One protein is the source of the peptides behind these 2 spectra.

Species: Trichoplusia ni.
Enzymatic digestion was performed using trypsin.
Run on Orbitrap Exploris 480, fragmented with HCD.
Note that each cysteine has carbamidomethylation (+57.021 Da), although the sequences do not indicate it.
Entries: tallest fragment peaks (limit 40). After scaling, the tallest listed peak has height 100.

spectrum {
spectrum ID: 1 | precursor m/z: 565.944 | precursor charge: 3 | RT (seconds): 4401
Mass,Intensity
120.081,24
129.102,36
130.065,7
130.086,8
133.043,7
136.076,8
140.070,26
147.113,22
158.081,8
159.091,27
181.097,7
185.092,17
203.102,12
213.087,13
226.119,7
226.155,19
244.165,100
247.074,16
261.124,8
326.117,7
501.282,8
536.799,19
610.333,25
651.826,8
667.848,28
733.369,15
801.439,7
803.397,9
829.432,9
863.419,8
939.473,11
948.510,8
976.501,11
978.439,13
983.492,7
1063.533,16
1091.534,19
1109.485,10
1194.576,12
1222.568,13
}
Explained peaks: y1 +K = 147.113 | y2 +P = 244.165 | y8 2+ = 501.282 | y9 2+ +A = 536.799 | y10 2+ +F = 610.333 | y11 2+ +D = 667.848 | y12 2+ +M = 733.369 | y1-H2O = 129.102 | y1-NH3 = 130.086 | y2-H2O = 226.155 | b2-H2O = 213.087 | a2 = 203.102 | internal MD = 247.074 | imm F = 120.081 | imm C(cam) = 133.043
Likeliest peptide: ETMDFASRCLQIPK
Match probability: 99%

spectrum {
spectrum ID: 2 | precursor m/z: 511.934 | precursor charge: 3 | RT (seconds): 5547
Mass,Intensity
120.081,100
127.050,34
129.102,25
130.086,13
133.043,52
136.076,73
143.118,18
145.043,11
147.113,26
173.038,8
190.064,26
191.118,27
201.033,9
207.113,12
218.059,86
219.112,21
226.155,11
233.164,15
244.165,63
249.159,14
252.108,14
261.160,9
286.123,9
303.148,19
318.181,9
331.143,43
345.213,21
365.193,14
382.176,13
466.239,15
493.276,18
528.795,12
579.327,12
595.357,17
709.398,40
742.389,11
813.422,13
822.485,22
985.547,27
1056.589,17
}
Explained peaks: y1 +K = 147.113 | y2 +P = 244.165 | y3 +T = 345.213 | y5 +HL = 595.357 | y6 +N = 709.398 | y7 +I = 822.485 | y8 +Y = 985.547 | y8 2+ = 493.276 | y9 +A = 1056.589 | y9 2+ = 528.795 | b2 +CG = 218.059 | b3 +I = 331.143 | y1-H2O = 129.102 | y1-NH3 = 130.086 | y2-H2O = 226.155 | a1 = 133.043 | a2 = 190.064 | a3 = 303.148 | internal FA-CO = 191.118 | internal FA = 219.112 | internal IF-CO = 233.164 | internal NH = 252.108 | internal IF = 261.160 | internal GIF = 318.181 | internal INH = 365.193 | internal FAY = 382.176 | internal NHLT = 466.239 | imm F = 120.081 | imm Y = 136.076
Likeliest peptide: CGIFAYINHLTPK
Match probability: 99%

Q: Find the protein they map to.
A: glutamine--fructose-6-phosphate transaminase (isomerizing) (LOC113492741, A0A7E5VD55).

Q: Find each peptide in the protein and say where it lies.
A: CGIFAYINHLTPK (2-14), ETMDFASRCLQIPK (619-632).

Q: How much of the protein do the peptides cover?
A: 4% of the protein: 27 of 674 residues.